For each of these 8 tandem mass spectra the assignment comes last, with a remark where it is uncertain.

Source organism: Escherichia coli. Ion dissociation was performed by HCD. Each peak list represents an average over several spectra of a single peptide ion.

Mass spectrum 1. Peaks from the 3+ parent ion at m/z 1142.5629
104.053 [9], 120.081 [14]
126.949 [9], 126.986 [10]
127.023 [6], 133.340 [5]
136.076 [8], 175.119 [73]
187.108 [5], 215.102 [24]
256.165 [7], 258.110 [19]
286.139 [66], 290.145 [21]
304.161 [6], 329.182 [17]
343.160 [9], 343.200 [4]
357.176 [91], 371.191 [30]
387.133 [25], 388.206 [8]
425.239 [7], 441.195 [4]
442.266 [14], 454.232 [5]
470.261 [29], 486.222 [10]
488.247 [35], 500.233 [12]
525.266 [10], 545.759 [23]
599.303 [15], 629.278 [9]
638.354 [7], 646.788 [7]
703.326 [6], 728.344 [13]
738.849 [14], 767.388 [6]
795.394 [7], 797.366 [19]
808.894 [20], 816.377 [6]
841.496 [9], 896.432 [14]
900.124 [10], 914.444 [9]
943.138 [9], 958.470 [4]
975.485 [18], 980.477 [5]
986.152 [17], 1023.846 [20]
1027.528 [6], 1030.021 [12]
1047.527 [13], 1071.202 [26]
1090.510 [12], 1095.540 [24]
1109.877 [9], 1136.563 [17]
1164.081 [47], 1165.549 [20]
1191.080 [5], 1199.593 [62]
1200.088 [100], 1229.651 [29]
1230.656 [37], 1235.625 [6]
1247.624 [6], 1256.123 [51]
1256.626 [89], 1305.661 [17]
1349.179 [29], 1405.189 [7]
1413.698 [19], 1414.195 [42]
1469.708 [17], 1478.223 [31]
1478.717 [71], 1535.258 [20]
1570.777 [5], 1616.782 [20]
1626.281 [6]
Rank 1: VDAAIEESVIAHMN[Deamidated]ELLIALSDDAELSREDR
Probability: 99%
Also possible: -
Molecular formula: C144H237N39O55S
Monoisotopic mass: 3424.6668 Da
Intensity explained: 61%
Bond coverage: 18 of 30
Source protein: Uncharacterized protein YdcY (ydcY, P64455)
Position in protein: 11-41
Identified fragments: 104.053 Imm-M | 175.119 y1 | 187.108 a2 | 215.102 b2 | 256.165 internal-AAI | 258.110 internal-DAA | 286.139 b3 | 290.145 y2 | 329.182 a4 | 357.176 b4 | 371.191 internal-DAAI | 388.206 y6^2 | 442.266 a5 | 470.261 b5 | 488.247 y8^2 | 545.759 y9^2 | 599.303 b6 | 646.788 y11^2 | 703.326 y12^2 | 728.344 b7 | 738.849 y13^2 | 795.394 y14^2 | 797.366 b8-H2O | 896.432 b9-H2O | 914.444 b9 | 975.485 y8 | 1027.528 b10 | 1047.527 y28^3 | 1071.202 y29^3 | 1090.510 y9 | 1136.563 precursor-H2O^3 | 1191.080 y21-H2O^2 | 1200.088 y21^2 | 1235.625 b12 | 1247.624 y22-H2O^2 | 1256.626 y22^2 | 1405.189 y25-H2O^2 | 1414.195 y25^2 | 1469.708 y26-H2O^2 | 1478.717 y26^2 | 1535.258 y27^2 | 1570.777 y28^2 | 1626.281 b30^2

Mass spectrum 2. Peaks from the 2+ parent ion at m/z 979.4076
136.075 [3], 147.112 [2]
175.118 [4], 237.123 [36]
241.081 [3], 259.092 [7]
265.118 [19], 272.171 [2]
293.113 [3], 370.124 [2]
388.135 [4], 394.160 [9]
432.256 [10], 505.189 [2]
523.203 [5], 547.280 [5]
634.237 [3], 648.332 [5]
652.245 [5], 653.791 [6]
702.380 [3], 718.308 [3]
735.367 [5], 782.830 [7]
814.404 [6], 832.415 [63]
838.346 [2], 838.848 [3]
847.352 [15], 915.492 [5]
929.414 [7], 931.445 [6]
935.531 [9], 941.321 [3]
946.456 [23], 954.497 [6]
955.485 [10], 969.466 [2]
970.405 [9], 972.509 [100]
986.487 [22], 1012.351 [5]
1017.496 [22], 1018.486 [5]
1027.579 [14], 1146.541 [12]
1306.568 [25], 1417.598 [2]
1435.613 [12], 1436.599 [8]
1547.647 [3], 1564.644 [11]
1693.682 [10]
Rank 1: TYEEEC[Carbamidomethyl]EANPSTDREK
Probability: 99%
Also possible: -
Molecular formula: C78H120N22O35S
Monoisotopic mass: 1956.8007 Da
Intensity explained: 66%
Bond coverage: 13 of 15
Source protein: Carbamoyl phosphate synthase large chain (carB, P00968)
Position in protein: 546-561
Identified fragments: 136.075 Imm-Y | 147.112 y1 | 237.123 a2 | 241.081 internal-EE-H2O | 259.092 internal-EE | 265.118 b2 | 293.113 internal-YE | 370.124 internal-EEE-H2O | 388.135 internal-EEE | 394.160 b3 | 432.256 y3 | 505.189 b4-H2O | 523.203 b4 | 547.280 y4 | 634.237 b5-H2O | 648.332 y5 | 652.245 b5 | 653.791 y11^2 | 718.308 y12^2 | 735.367 y6 | 782.830 y13^2 | 814.404 y7-H2O | 832.415 y7 | 838.346 y14-H2O^2 | 838.848 y14-NH3^2 | 847.352 y14^2 | 941.321 b7 | 946.456 y8 | 970.405 precursor-H2O^2 | 1012.351 b8 | 1017.496 y9 | 1018.486 y9 iso1 | 1146.541 y10 | 1306.568 y11 | 1417.598 y12-H2O | 1435.613 y12 | 1436.599 y12 iso1 | 1564.644 y13 | 1693.682 y14

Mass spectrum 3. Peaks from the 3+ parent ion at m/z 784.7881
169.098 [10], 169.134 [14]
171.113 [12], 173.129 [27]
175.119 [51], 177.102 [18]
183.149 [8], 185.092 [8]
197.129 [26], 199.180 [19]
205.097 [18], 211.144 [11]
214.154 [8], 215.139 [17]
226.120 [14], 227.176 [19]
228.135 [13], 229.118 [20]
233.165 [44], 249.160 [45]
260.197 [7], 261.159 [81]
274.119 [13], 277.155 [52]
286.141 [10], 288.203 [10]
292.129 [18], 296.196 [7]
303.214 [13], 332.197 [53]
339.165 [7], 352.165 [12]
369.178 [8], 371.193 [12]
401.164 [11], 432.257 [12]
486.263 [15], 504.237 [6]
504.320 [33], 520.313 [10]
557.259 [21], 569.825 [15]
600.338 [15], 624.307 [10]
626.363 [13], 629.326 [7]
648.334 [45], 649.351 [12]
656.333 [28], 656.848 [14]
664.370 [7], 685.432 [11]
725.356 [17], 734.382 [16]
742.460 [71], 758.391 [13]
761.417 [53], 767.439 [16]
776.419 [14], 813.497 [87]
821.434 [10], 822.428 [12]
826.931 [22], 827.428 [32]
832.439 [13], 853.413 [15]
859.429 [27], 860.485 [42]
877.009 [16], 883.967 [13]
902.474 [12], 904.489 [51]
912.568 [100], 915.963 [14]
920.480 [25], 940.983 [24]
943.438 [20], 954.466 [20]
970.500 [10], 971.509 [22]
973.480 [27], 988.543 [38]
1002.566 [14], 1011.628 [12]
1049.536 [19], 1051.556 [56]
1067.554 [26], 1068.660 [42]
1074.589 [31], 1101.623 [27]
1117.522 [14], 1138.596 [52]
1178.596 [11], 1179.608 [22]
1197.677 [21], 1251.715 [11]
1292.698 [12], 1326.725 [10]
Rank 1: VKDEKPQLSLLLQVLTDEKR
Probability: 99%
Also possible: -
Molecular formula: C104H182N28O33
Monoisotopic mass: 2351.3424 Da
Intensity explained: 19%
Bond coverage: 10 of 19
Source protein: Inner membrane protein YejM (yejM, P0AD27)
Position in protein: 563-582
Identified fragments: 175.119 y1 | 211.144 b2-NH3 | 303.214 y2 | 432.257 y3 | 486.263 y8-NH3^2 | 569.825 b10^2 | 600.338 b5 | 626.363 b11^2 | 648.334 y5 | 761.417 y6 | 860.485 y7 | 877.009 y15^2 | 971.509 y8-NH3 | 988.543 y8 | 1101.623 y9 | 1197.677 y10-NH3 | 1251.715 b11

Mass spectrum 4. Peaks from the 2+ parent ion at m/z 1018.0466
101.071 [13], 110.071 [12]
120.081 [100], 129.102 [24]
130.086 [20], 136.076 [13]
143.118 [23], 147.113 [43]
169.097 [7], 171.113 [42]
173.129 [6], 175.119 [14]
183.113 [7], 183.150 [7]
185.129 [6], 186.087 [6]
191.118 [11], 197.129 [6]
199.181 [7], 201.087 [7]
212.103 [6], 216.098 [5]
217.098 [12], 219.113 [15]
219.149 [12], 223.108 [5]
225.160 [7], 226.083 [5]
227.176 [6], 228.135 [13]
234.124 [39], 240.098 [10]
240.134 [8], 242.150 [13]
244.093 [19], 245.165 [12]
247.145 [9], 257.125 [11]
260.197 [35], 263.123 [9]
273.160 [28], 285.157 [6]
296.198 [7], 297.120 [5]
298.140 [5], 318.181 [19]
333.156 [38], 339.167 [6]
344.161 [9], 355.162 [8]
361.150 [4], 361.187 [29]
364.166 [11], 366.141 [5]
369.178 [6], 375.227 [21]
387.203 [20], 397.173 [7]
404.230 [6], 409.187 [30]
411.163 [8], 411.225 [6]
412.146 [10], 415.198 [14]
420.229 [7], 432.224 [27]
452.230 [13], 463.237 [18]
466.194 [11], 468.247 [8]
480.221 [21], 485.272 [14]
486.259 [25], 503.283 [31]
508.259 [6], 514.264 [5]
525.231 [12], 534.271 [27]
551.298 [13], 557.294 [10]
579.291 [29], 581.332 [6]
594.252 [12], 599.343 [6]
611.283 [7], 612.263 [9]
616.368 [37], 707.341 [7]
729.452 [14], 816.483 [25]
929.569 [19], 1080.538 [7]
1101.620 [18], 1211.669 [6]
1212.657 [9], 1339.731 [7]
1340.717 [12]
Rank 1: VAFNFVQQGN[Deamidated]LSLLQDIK
Probability: 99%
Also possible: -
Molecular formula: C93H147N23O28
Monoisotopic mass: 2034.0786 Da
Intensity explained: 64%
Bond coverage: 13 of 17
Source protein: Cation efflux system protein CusF (cusF, P77214)
Position in protein: 90-107
Identified fragments: 101.071 Imm-Q | 120.081 Imm-F | 129.102 y1-H2O | 130.086 y1-NH3 | 143.118 a2 | 147.113 y1 | 171.113 b2 | 186.087 internal-QG | 191.118 internal-AF-CO | 199.181 internal-LL-CO | 216.098 internal-QD-CO | 219.113 internal-AF | 219.149 internal-FV-CO | 227.176 internal-LL | 228.135 internal-VQ | 242.150 internal-LQ | 244.093 internal-QD | 247.145 internal-FV | 257.125 internal-QQ | 260.197 y2 | 318.181 b3 | 333.156 internal-AFN | 361.187 internal-NFV | 375.227 y3 | 404.230 a4 | 409.187 internal-FNF | 415.198 b4-NH3 | 432.224 b4 | 480.221 internal-AFNF | 485.272 y4-H2O | 486.259 y4-NH3 | 503.283 y4 | 508.259 internal-FNFV | 551.298 a5 | 579.291 b5 | 599.343 y5-NH3 | 616.368 y5 | 729.452 y6 | 816.483 y7 | 929.569 y8 | 1101.620 y10 | 1211.669 y11-H2O | 1212.657 y11-NH3 | 1339.731 y12-H2O | 1340.717 y12-NH3

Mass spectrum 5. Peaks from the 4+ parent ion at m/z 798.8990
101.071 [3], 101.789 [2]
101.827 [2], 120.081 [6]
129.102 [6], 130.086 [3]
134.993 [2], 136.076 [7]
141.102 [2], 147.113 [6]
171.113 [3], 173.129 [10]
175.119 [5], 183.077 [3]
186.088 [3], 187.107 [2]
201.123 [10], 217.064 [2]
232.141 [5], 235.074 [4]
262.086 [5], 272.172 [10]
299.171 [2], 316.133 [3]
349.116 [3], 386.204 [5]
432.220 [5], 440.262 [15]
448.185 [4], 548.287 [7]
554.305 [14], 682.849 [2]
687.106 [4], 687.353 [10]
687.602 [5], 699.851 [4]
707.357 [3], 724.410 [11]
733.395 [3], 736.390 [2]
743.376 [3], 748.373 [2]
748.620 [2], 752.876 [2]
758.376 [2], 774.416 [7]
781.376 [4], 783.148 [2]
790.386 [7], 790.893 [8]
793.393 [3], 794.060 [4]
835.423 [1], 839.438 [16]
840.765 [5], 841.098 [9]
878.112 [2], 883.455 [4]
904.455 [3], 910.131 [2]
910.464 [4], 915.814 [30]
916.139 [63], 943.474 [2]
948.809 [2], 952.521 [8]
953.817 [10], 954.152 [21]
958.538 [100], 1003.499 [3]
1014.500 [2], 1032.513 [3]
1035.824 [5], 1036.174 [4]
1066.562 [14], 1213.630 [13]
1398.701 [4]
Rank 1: VSM[Oxidation]NPQEANYAYLRGEVELVRLPDAEGR
Probability: 90%
Also possible: -
Molecular formula: C137H218N40O46S
Monoisotopic mass: 3191.5670 Da
Intensity explained: 14%
Bond coverage: 8 of 27
Source protein: Inducible ornithine decarboxylase (speF, P24169)
Position in protein: 624-651
Identified fragments: 101.071 Imm-Q | 136.076 Imm-Y | 175.119 y1 | 187.107 b2 | 232.141 y2 | 316.133 b3-H2O | 432.220 y4 | 448.185 b4 | 840.765 y22^3 | 841.098 y22^3 iso1 | 883.455 y23^3 | 953.817 y25^3 | 954.152 y25^3 iso1

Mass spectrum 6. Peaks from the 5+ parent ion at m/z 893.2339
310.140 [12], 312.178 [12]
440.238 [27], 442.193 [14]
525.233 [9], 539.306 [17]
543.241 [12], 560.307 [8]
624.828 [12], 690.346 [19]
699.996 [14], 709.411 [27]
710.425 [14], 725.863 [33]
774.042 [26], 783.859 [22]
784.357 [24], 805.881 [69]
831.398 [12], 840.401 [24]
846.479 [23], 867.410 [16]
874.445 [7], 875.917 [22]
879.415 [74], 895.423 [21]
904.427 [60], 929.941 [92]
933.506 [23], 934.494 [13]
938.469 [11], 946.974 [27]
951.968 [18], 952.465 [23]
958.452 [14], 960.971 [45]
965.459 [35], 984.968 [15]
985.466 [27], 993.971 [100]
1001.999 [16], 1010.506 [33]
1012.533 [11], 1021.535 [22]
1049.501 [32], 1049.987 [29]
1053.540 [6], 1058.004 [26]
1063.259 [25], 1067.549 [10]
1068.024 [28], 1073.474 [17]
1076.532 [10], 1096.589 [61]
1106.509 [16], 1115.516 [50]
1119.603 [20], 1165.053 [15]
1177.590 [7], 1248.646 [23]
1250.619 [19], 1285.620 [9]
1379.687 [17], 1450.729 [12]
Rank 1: VIPTEN[Deamidated]TTGSAVDVQHELAGLVDQGATFC[Carbamidomethyl]AMEVSSHGLVQHR
Probability: 90%
Also possible: -
Molecular formula: C189H301N55O66S2
Monoisotopic mass: 4461.1329 Da
Intensity explained: 58%
Bond coverage: 20 of 41
Source protein: UDP-N-acetylmuramoyl-L-alanyl-D-glutamate--2,6-diaminopimelate ligase (murE, P22188)
Position in protein: 152-193
Identified fragments: 312.178 y2 | 440.238 y3 | 539.306 y4 | 560.307 y10^2 | 624.828 y11^2 | 690.346 y12^2 | 709.411 y6 | 710.425 y6 iso1 | 725.863 y13^2 | 805.881 y14^2 | 831.398 y39^5 | 840.401 b8-NH3 | 846.479 y7 | 879.415 y15^2 | 929.941 y16^2 | 933.506 y8 | 934.494 y8 iso1 | 946.974 b18^2 | 965.459 y17^2 | 984.968 y18-H2O^2 | 985.466 y18-NH3^2 | 993.971 y18^2 | 1001.999 b20-H2O^2 | 1058.004 y19^2 | 1067.549 b21^2 | 1106.509 y20-H2O^2 | 1115.516 y20^2 | 1119.603 y10 | 1165.053 y21^2 | 1248.646 y11 | 1285.620 y24^2 | 1379.687 y12 | 1450.729 y13

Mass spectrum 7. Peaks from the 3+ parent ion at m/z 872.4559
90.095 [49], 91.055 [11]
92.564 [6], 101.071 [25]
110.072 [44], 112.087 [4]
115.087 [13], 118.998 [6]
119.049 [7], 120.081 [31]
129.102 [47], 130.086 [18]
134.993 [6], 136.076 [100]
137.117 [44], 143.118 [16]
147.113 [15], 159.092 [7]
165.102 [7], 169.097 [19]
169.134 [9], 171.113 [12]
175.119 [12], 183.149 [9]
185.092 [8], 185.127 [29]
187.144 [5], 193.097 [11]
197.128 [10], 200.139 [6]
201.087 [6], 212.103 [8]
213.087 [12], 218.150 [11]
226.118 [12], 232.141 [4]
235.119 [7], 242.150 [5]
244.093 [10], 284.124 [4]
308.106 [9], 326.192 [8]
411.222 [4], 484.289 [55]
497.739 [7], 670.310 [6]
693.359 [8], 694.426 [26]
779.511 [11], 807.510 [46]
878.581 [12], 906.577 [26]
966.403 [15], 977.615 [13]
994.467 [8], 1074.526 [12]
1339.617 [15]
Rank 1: VRIDPIIVAQDGSLSGPGM[Oxidation]ACTTVAK
Probability: 90%
Also possible: -
Molecular formula: C111H191N31O37S2
Monoisotopic mass: 2614.3459 Da
Intensity explained: 41%
Bond coverage: 9 of 25
Source protein: Endolytic peptidoglycan transglycosylase RlpA (rlpA, P10100)
Position in protein: 164-189
Identified fragments: 101.071 Imm-Q | 112.087 Imm-R-NH3 | 120.081 b2-NH3^2 | 129.102 y1-H2O | 130.086 y1-NH3 | 147.113 y1 | 200.139 y2-H2O | 212.103 internal-GPG | 218.150 y2 | 484.289 b4 | 497.739 y10^2 | 693.359 y7 | 694.426 b6 | 779.511 a7 | 807.510 b7 | 878.581 a8 | 906.577 b8 | 977.615 b9 | 994.467 y10 | 1074.526 y12-CH4SO

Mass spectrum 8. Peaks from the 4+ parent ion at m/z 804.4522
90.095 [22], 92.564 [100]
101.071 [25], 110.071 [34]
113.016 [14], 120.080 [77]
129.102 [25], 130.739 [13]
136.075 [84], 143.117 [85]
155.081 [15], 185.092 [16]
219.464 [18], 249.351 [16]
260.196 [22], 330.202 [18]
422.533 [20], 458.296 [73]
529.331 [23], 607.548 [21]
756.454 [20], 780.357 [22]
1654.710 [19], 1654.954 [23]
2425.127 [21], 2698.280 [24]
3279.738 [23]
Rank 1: VAAALGATLLLEHCKPDVIINTGSAGGLAPTLK
Probability: 60%
Also possible: something else (40%)
Identified fragments: 110.071 Imm-H | 129.102 y1-H2O | 143.117 a2 | 260.196 y2 | 458.296 y4 | 529.331 y5 | 756.454 y8